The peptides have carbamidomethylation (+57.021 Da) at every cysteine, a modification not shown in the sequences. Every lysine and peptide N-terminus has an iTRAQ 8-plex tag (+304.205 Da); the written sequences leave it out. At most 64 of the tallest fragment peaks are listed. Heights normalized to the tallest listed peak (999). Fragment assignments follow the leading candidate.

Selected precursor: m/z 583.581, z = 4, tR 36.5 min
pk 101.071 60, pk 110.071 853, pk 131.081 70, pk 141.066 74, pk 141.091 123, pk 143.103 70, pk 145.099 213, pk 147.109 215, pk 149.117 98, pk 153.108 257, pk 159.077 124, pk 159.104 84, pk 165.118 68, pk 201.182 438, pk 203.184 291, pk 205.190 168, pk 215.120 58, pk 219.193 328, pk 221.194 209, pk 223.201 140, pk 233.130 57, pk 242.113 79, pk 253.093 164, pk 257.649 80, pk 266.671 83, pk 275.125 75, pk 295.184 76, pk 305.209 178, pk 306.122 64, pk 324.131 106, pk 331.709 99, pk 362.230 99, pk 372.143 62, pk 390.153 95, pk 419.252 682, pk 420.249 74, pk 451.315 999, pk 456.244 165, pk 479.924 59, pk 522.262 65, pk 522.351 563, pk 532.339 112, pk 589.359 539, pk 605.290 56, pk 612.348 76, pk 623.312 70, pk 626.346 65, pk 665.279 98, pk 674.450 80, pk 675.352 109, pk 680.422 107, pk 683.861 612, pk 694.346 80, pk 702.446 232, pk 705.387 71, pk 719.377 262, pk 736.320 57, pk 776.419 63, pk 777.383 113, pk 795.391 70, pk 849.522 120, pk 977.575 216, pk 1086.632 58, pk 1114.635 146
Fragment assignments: y1 = 451.32 | Imm-H = 110.07 | b1 = 419.25 | b9++ = 683.86 | y2 = 522.35 | b3 = 589.36 | b10++ = 719.38 | b4 = 702.45 | b6 = 977.58 | b9+++ = 456.24 | int. HD = 253.09 | b7 = 1114.64 | int. TG = 159.08 | b5 = 849.52 | b2 = 532.34 | b9-NH3++ = 675.35 | y4 = 680.42 | int. HDA = 324.13 | y4-H2O++ = 331.71 | int. HHD = 390.15 | a4 = 674.45 | int. HH = 275.13 | int. TG-H2O = 141.07 | int. TG-CO = 131.08 | b8++ = 626.35 | Imm-Q = 101.07 | b10+++ = 479.92 | a7 = 1086.63
Best match: NLGLFQHHDAITGTAK (prob. 99%)
Chemical formula: C90[13C]14H167N29[15N]2O29
Calculated mass: 2330.2956 Da
Matched intensity: 61%
Bonds covered: 13 of 15
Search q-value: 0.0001
Observed mass: 2330.295 Da
Order not shown by the fragments: I11-T12, G13-T14

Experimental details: The sample analysed here came from Capra hircus. Enzyme: trypsin. The experiment used Q Exactive HF as its mass spectrometer.